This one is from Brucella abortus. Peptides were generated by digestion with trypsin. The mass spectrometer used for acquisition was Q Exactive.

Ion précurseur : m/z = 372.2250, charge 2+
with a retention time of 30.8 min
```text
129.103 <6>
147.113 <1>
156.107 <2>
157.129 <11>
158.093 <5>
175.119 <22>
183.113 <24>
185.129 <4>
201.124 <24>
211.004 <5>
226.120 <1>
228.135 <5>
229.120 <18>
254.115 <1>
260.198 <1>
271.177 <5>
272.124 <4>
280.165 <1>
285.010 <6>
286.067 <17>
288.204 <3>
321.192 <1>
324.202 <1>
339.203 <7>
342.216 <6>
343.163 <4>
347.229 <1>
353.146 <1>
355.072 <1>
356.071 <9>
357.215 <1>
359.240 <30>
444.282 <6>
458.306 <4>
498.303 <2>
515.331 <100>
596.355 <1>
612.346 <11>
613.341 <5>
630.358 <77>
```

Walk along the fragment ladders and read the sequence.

The precursor has m/z 372.2250 and charge 2+, which gives a neutral mass of 742.435 Da.

In the y series, reading runs from the C-terminus and begins at water plus a proton (19.018):
y1 175.119: +156.101 = R
y2 288.204: +113.085 = L/I
y3 359.240: +71.036 = A
y4 458.306: +99.066 = V
y5 515.331: +57.025 = G
y6 630.358: +115.027 = D
Between the last y ion and the whole peptide (MH+): 113.08 = L/I

Answer: the peptide is LDGVAIR, with calculated mass 742.434 Da. The steps do not tell L from I, so the letters chosen there are not shown by the ladders.

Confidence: 0.99
Ions assigned: 175.119 y1, 288.204 y2, 359.240 y3, 458.306 y4, 515.331 y5, 630.358 y6, 229.120 b2, 158.093 y1-NH3, 271.177 y2-NH3, 342.216 y3-NH3, 498.303 y5-NH3, 612.346 y6-H2O, 201.124 a2, 185.129 internal-AI, 228.135 internal-GVA, 272.124 internal-DGV, 343.163 internal-DGVA